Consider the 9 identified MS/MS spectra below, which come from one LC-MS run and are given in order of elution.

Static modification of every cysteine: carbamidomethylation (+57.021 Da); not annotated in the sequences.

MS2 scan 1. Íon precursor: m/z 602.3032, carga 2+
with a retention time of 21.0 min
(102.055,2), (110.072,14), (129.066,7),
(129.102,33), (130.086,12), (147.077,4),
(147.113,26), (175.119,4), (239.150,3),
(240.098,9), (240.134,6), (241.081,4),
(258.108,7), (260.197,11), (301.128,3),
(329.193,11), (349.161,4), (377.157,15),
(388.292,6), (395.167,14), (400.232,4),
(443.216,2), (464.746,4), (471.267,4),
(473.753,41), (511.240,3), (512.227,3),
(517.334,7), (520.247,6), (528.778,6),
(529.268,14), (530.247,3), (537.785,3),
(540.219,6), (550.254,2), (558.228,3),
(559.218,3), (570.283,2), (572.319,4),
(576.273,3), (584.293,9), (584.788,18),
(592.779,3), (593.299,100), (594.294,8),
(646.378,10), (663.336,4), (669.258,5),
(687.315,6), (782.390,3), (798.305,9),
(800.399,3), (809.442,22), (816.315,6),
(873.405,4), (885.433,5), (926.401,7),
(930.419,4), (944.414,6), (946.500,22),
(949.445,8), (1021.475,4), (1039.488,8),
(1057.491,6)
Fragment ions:
102.055,a1
110.072,imm H
129.102,y1-H2O
130.086,y1-NH3
147.113,y1
240.098,b2-H2O
241.081,b2-NH3
258.108,b2
260.197,y2
301.128,internal HY
377.157,b3-H2O
388.292,y3
395.167,b3
464.746,y7-H2O^2+
473.753,y7^2+
517.334,y4
520.247,b8-H2O^2+
528.778,y8-H2O^2+
529.268,y8-NH3^2+
537.785,y8^2+
540.219,b4-H2O
550.254,internal YEEK
558.228,b4
559.218,internal HYEE
593.299,precursor-H2O^2+
646.378,y5
669.258,b5-H2O
798.305,b6-H2O
809.442,y6
816.315,b6
926.401,b7-H2O
944.414,b7
946.500,y7
1039.488,b8-H2O
1057.491,b8
Hits:
* EQHYEEKIK (firm, 99%)
Mods: none | Calculated mass: 1202.5932 Da | Protein: Citron Rho-interacting kinase (CIT, O14578)

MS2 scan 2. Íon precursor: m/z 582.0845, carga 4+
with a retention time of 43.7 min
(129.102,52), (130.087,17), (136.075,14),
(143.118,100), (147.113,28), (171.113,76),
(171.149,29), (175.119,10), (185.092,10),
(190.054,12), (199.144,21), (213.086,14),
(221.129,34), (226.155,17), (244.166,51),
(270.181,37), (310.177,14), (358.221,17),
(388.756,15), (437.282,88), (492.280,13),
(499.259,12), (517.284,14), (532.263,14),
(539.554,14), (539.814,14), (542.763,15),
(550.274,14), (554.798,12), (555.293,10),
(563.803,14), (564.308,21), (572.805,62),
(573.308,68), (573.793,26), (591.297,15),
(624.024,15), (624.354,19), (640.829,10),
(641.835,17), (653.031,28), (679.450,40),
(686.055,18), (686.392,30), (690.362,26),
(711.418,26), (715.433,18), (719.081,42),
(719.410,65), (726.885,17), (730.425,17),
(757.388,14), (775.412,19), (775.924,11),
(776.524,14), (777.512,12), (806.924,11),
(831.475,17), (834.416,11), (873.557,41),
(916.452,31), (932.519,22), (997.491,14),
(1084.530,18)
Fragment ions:
129.102,y1-H2O
130.087,y1-NH3
143.118,a2
147.113,y1
171.113,b2
226.155,y2-H2O
244.166,y2
270.181,b3
388.756,y7^2+
437.282,y8^2+
517.284,b15^3+
624.024,y17^3+
624.354,y17^3+ iso1
653.031,y18^3+
679.450,y6
686.055,y19^3+
686.392,y19^3+ iso1
719.081,y20^3+
719.410,y20^3+ iso1
726.885,b14^2+
775.412,b15^2+
873.557,y8
Hits:
* AVVVSPKEENKAAEPPPPKIPK (good, 90%)
Mods: none | Calculated mass: 2324.3104 Da | Protein: Cyclin-K (CCNK, O75909)

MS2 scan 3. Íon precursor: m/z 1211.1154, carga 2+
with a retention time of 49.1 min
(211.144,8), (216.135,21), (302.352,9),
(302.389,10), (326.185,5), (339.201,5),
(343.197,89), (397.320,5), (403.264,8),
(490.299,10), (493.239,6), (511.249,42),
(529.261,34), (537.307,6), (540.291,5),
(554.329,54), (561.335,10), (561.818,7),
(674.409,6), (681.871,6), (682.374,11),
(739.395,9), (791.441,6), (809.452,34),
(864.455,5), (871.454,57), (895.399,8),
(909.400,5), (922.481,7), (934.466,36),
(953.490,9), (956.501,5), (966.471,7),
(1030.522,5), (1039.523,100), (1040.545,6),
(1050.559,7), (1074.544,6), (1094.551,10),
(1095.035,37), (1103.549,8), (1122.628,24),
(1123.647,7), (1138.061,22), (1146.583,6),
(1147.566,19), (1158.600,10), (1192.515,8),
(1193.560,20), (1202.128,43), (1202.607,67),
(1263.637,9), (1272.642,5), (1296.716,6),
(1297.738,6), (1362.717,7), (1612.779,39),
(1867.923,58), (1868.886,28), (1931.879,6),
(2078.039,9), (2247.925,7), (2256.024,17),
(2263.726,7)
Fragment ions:
211.144,internal PL
216.135,b2
326.185,b3-H2O
339.201,internal QPL
403.264,y3
490.299,y4
537.307,b5-NH3
554.329,b5
561.335,y5
791.441,b8-H2O
809.452,b8
966.471,b18^2+
1030.522,y19-H2O^2+
1039.523,y19^2+
1094.551,y20-H2O^2+
1095.035,y20-NH3^2+
1103.549,y20^2+
1138.061,b21^2+
1158.600,y10
1202.607,precursor-NH3^2+
1263.637,b12
1272.642,y11
1612.779,y14
2078.039,y19
Hits:
* SKQPLPSAPENNPEEELASKQK (firm, 99%)
Mods: none | Calculated mass: 2420.2183 Da | Protein: Aurora kinase A (AURKA, O14965)

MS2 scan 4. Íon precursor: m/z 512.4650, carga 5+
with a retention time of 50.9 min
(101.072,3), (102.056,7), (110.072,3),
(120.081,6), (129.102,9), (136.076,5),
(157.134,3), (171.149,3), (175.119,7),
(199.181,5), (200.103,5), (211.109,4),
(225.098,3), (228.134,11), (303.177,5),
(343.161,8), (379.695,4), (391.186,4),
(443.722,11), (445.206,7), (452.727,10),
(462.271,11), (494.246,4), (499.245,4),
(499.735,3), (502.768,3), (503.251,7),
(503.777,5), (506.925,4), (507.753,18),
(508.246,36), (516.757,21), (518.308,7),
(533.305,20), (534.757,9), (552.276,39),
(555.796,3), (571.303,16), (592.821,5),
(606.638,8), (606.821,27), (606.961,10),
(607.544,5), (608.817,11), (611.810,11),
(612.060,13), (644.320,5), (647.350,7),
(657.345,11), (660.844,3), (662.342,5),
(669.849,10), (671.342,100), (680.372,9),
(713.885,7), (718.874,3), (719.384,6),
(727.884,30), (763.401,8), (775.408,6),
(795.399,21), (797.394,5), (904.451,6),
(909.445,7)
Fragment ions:
101.072,imm Q
102.056,imm E
175.119,y1
200.103,internal AQ
303.177,y2
379.695,y6-NH3^2+
443.722,y7-H2O^2+
452.727,y7^2+
507.753,y8-H2O^2+
508.246,y8-NH3^2+
516.757,y8^2+
518.308,y4
552.276,y9^2+
571.303,b9^2+
606.821,b10^2+
608.817,y10^2+
647.350,y5
662.342,b11-H2O^2+
671.342,b11^2+
718.874,b12-H2O^2+
727.884,b12^2+
763.401,b13^2+
775.408,y6
904.451,y7
Hits:
* LSREQERLEAELAQEQESKQR isolated at M+1 (good, 90%)
Mods: none | Calculated mass: 2556.2892 Da | Protein: Serine/threonine-protein kinase MRCK gamma (CDC42BPG, Q6DT37)

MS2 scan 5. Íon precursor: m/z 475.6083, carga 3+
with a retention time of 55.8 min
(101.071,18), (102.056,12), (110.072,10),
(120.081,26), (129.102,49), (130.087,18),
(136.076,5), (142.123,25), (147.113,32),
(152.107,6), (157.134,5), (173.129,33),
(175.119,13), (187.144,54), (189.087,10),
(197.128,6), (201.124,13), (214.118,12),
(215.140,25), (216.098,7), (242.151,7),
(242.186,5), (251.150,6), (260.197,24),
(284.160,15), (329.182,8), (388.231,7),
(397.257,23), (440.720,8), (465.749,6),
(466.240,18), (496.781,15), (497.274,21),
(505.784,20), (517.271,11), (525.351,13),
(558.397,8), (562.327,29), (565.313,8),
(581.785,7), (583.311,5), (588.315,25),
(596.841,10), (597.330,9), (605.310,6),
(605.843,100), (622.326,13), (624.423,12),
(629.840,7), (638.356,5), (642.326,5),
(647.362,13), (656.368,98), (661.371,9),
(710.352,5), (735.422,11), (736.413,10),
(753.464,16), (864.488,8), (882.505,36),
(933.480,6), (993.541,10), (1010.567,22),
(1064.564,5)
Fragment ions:
101.071,imm Q
102.056,imm E
110.072,imm H
129.102,y1-H2O
130.087,y1-NH3
147.113,y1
173.129,internal SL-CO
187.144,a2
189.087,internal TS
197.128,b2-H2O
201.124,internal SL
215.140,b2
242.151,internal LQ
242.186,y2-H2O
251.150,internal HL
260.197,y2
284.160,b3-H2O
329.182,internal SLQ
397.257,y3
496.781,y8-H2O^2+
497.274,y8-NH3^2+
505.784,y8^2+
525.351,y4
562.327,y9^2+
583.311,b10^2+
596.841,y10-H2O^2+
597.330,y10-NH3^2+
605.843,y10^2+
624.423,y5
647.362,y11-H2O^2+
656.368,y11^2+
753.464,y6
864.488,y7-H2O
882.505,y7
993.541,y8-NH3
1010.567,y8
Hits:
* ITSLQEEVKHLK (firm, 99%)
Mods: none | Calculated mass: 1423.8035 Da | Protein: Rho-associated protein kinase 1 (ROCK1, Q13464)

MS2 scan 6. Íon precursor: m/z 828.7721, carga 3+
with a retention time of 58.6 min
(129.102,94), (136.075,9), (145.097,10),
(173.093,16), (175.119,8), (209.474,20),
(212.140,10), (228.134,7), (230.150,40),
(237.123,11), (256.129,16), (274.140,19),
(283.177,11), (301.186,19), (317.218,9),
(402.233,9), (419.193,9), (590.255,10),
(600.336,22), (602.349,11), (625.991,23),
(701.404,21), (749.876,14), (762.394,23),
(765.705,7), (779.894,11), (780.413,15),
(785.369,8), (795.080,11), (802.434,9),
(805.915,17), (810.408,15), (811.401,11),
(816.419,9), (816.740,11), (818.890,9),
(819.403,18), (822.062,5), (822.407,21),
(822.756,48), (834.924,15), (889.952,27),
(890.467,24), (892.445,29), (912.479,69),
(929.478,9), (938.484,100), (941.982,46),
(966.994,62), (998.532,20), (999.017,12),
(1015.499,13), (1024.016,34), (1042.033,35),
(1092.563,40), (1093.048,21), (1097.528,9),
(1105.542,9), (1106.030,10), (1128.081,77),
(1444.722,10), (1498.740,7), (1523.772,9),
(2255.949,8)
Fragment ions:
129.102,y1-H2O
212.140,b2-H2O
230.150,b2
283.177,b3-H2O
301.186,b3
317.218,y3
402.233,b4
600.336,y6
602.349,b6
749.876,y15^2+
822.756,precursor-H2O^3+
834.924,y17^2+
892.445,y18^2+
912.479,y9
941.982,y19^2+
998.532,y20^2+
1042.033,y21^2+
1092.563,y22^2+
1128.081,y23^2+
1444.722,b15
1498.740,y15
Hits:
* TKATSLVDAVNSDAAKPSQPGEGLK (firm, 99%)
Mods: none | Calculated mass: 2483.2867 Da | Protein: Tyrosine-protein kinase ABL1 (ABL1, P00519)

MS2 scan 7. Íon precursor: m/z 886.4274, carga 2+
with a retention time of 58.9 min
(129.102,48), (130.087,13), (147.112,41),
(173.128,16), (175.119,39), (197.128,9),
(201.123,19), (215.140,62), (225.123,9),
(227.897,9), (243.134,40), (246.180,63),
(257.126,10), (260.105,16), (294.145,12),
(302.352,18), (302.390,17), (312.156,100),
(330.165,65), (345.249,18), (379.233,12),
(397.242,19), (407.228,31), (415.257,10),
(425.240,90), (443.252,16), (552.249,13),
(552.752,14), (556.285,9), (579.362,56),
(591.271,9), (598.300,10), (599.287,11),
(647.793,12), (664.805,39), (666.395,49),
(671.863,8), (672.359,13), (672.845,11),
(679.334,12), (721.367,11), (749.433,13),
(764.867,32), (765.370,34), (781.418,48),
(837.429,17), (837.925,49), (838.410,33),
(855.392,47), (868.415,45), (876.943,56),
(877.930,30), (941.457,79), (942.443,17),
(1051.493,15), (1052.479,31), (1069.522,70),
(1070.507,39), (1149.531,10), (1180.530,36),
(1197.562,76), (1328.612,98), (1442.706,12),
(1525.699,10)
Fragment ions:
129.102,y1-H2O
130.087,y1-NH3
147.112,y1
173.128,internal IS-CO
201.123,internal IS
215.140,a2
225.123,b2-H2O
243.134,b2
246.180,y2
257.126,internal QQ
260.105,internal MQ
312.156,b3-H2O
330.165,b3
345.249,y3
415.257,a4
425.240,b4-H2O
443.252,b4
556.285,b5-H2O
579.362,y5
599.287,y10^2+
664.805,y11^2+
666.395,y6
764.867,y13^2+
765.370,y13^2+ iso1
781.418,y7
941.457,y8
1051.493,y9-H2O
1052.479,y9-NH3
1069.522,y9
1180.530,y10-NH3
1197.562,y10
1328.612,y11
1525.699,b13
Hits:
* EISIMQQCDSPHVVK isolated at M+1 (good, 90%)
Mods: only the fixed ones | Calculated mass: 1769.8440 Da | Protein: Serine/threonine-protein kinase 4 (STK4, Q13043)

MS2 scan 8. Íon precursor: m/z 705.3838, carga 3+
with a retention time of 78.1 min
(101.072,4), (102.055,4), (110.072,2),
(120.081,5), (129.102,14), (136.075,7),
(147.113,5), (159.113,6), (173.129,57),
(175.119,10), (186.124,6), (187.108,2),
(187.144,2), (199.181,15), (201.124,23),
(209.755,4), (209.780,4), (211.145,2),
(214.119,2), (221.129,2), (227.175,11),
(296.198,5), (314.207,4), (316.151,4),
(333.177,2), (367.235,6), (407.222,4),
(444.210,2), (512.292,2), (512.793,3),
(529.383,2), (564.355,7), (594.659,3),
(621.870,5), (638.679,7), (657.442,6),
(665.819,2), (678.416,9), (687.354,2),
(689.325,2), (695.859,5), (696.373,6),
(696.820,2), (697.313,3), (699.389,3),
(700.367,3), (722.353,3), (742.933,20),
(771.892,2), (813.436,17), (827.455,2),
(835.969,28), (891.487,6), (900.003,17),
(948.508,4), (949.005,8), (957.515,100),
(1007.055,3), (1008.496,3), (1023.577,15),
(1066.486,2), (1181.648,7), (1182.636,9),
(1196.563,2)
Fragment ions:
101.072,imm Q
102.055,imm E
173.129,a2
175.119,y1
199.181,internal LL-CO
201.124,b2
227.175,internal LL
316.151,b3
444.210,b4
529.383,y4
564.355,y9^2+
621.870,y10^2+
638.679,y15^3+
657.442,y5
678.416,y11^2+
742.933,y12^2+
827.455,y13-NH3^2+
835.969,y13^2+
891.487,y14-NH3^2+
900.003,y14^2+
948.508,y15-H2O^2+
949.005,y15-NH3^2+
957.515,y15^2+
1007.055,y16^2+
Hits:
* TVDQWEIDRNSIQLLKR (firm, 99%)
Mods: none | Calculated mass: 2113.1280 Da | Protein: Tyrosine-protein kinase FRK (FRK, P42685)

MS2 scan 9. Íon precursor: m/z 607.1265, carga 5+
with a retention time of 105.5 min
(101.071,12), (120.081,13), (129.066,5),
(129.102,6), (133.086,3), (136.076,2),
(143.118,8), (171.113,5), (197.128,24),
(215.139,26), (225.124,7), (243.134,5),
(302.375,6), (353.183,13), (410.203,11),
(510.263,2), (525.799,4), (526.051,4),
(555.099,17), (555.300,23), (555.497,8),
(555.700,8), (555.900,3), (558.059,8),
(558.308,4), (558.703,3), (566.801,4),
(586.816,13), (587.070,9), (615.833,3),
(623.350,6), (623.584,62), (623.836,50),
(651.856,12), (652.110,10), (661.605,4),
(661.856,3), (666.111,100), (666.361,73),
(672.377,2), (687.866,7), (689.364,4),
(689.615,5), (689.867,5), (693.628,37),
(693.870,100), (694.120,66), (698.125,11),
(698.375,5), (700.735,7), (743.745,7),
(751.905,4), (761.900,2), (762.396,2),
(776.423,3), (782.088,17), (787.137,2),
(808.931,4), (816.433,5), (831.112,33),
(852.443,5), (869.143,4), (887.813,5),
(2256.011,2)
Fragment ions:
101.071,imm Q
120.081,imm F
215.139,a2
225.124,b2-H2O
243.134,b2
353.183,b3-H2O
410.203,b4-H2O
510.263,y8^2+
558.703,y23^5+
566.801,y9^2+
623.350,y10^2+
687.866,y11^2+
700.735,y17^3+
743.745,y18^3+
751.905,y12^2+
782.088,y19^3+
816.433,y13^2+
831.112,y20^3+
887.813,y22^3+
Hits:
* EIQGLFDELRAKEKELLSREEELTR (firm, 99%)
Mods: none | Calculated mass: 3030.5986 Da | Protein: Mitogen-activated protein kinase kinase kinase 11 (MAP3K11, Q16584)

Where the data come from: Species sampled: Homo sapiens. The sample: material: cultured breast cancer cells. enzyme=trypsin. MS/MS fragmentation: HCD.